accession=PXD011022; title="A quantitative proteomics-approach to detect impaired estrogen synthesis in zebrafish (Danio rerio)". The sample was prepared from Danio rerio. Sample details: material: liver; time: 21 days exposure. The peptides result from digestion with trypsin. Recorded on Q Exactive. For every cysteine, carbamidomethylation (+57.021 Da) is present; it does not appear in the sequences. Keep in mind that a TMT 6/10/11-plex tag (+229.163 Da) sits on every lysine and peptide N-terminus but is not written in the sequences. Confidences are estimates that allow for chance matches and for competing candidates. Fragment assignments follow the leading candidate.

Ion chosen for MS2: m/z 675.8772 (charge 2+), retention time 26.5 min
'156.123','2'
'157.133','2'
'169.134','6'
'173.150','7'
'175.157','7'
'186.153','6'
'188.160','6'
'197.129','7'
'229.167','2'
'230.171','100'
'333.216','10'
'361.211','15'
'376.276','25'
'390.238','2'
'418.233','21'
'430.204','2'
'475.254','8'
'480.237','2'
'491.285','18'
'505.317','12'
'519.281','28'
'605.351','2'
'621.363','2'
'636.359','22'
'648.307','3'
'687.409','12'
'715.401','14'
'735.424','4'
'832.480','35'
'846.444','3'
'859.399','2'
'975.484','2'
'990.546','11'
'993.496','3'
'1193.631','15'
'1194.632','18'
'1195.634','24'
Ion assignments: y1+ 376.276, y2+ 505.317, y3+ 636.359, y4+ 735.424, y5+ 832.480, y7+ 990.546, b1+ 361.211, b2+ 418.233, b3+ 519.281, b5+ 715.401, b6+ 846.444, b7+ 975.484, a1+ 333.216, a2+ 390.238, a3+ 491.285, a5+ 687.409, internal-PV-CO 169.134, internal-PV 197.129, whole tag 230.171
Interpretation: MGTPVMEK, probability 99%
Chemical formula: C53[13C]8H105N11[15N]2O16S2 | Monoisotopic mass: 1349.7453 Da | Explained intensity: 75% | Bonds covered: 7 of 7 | Protein match: phosphoenolpyruvate carboxykinase (GTP) (pck2, Q6P3H6) | Taxon: Danio rerio | Order not shown by the fragments: none